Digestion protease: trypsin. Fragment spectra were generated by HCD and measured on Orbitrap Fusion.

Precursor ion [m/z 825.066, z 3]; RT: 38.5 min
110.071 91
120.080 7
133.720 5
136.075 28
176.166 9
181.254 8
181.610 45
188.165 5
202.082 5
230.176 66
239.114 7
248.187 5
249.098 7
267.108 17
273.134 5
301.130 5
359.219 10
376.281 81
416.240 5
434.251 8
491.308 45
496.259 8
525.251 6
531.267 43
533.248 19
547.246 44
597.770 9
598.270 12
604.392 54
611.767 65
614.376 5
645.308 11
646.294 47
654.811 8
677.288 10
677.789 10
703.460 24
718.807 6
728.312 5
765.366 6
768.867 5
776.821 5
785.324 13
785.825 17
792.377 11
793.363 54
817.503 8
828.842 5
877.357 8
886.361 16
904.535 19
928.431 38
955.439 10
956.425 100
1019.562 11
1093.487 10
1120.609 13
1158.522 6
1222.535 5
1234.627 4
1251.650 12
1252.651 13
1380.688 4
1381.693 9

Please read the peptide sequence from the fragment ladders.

For precursor m/z 825.066 and charge 3+: neutral mass 2472.176 Da.

Reading from the C-terminal end, the y series starts at water plus a proton (19.018):
y1 376.281: +357.263 = K(+229.16)
y2 491.308: +115.027 = D
y3 604.392: +113.084 = L/I
y4 703.460: +99.068 = V
y5 817.503: +114.043 = N
y6 904.535: +87.032 = S
y7 1019.562: +115.027 = D
y8 1120.609: +101.047 = T
y9 1251.650: +131.041 = M
y10 1380.688: +129.038 = E
Gap between the last y ion and the whole peptide (MH+): 1092.50 = an unassigned stretch

b series (read from the N-terminus; start 1.007, a proton):
b1 359.219: +358.212 = E with the terminal +229.16
b2 416.240: +57.021 = G
b3 531.267: +115.027 = possibly D
b4 646.294: +115.027 = D
b5 793.363: +147.069 = F
b6 956.425: +163.062 = Y
b7 1093.487: +137.062 = H
b8 1222.535: +129.048 = E

What the steps support is [+229.1629]-EG[115.027 Da]DFYHEMTDSNVLDK[+229.1629]; they leave the rest open. L is written for L/I.

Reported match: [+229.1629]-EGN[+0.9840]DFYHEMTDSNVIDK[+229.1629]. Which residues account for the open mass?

The gap of 115.027 is N[+0.9840], calculated 115.027.
Calculated mass 2472.152 Da; observed 2472.176 Da.

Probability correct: 0.99
Explained peaks: y1 (376.281), y2 (491.308), y3 (604.392), y4 (703.460), y5 (817.503), y6 (904.535), y7 (1019.562), y8 (1120.609), y9 (1251.650), y10 (1380.688), b1 (359.219), b2 (416.240), b3 (531.267), b4 (646.294), b5 (793.363), b6 (956.425), b7 (1093.487), b7++ (547.246), b8 (1222.535), b8++ (611.767), b9++ (677.288), b11++ (785.324), b12++ (828.842), y9-NH3 (1234.627), b10-H2O++ (718.807), b11-NH3++ (776.821), b13-NH3++ (877.357), a5 (765.366), a6 (928.431), int SN (202.082), int HE-CO (239.114), int HE-H2O (249.098), int HE (267.108), int YH (301.130), imm. H (110.071), imm. F (120.080), imm. Y (136.075), b9++ iso1 (677.789), b11++ iso1 (785.825), y9 iso1 (1252.651)